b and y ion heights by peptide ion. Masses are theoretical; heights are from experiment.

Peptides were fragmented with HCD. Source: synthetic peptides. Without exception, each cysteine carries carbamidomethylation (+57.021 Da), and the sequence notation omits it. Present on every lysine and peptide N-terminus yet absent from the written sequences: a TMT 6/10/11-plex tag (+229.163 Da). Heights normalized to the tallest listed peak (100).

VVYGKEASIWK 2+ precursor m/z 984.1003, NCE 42
Mz 329.239 Int 100 <b1>
Mz 376.276 Int 78 <y1>
Mz 428.307 Int 55 <b2>
Mz 562.355 Int 38 <y2>
Mz 567.850 Int 5 <b6++>
Mz 591.370 Int 18 <b3>
Mz 603.368 Int 3 <b7++>
Mz 646.884 Int 9 <b8++>
Mz 648.392 Int 8 <b4>
Mz 675.439 Int 11 <y3>
Mz 688.919 Int 3 <y8++>
Mz 762.471 Int 8 <y4>
Mz 833.508 Int 7 <y5>
Mz 962.551 Int 4 <y6>
Mz 1005.650 Int 10 <b5>
Mz 1134.692 Int 14 <b6>
Mz 1205.729 Int 10 <b7>
Mz 1292.761 Int 7 <b8>
Mz 1405.846 Int 4 <b9>

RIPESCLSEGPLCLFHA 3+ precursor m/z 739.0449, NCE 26
Mz 227.114 Int 100 <y2>
Mz 363.229 Int 7 <b4++>
Mz 374.182 Int 23 <y3>
Mz 429.221 Int 7 <y7++>
Mz 457.731 Int 6 <y8++>
Mz 486.760 Int 10 <b6++>
Mz 487.266 Int 10 <y4>
Mz 543.302 Int 21 <b7++>
Mz 586.818 Int 9 <b8++>
Mz 647.297 Int 7 <y5>
Mz 651.340 Int 33 <b9++>
Mz 679.850 Int 36 <b10++>
Mz 784.919 Int 31 <b12++>
Mz 857.434 Int 9 <y7>
Mz 864.934 Int 44 <b13++>
Mz 914.455 Int 17 <y8>
Mz 921.476 Int 80 <b14++>
Mz 995.010 Int 100 <b15++>
Mz 1130.530 Int 7 <y10>

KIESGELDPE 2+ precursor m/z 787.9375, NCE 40
Mz 148.060 Int 5 <y1>
Mz 245.113 Int 100 <y2>
Mz 360.140 Int 6 <y3>
Mz 487.308 Int 15 <b5++>
Mz 551.829 Int 45 <b6++>
Mz 587.428 Int 27 <b1>
Mz 608.371 Int 7 <b7++>
Mz 665.885 Int 35 <b8++>
Mz 700.512 Int 7 <b2>
Mz 829.555 Int 8 <b3>
Mz 973.608 Int 6 <b5>
Mz 1102.651 Int 13 <b6>
Mz 1215.735 Int 2 <b7>
Mz 1330.762 Int 5 <b8>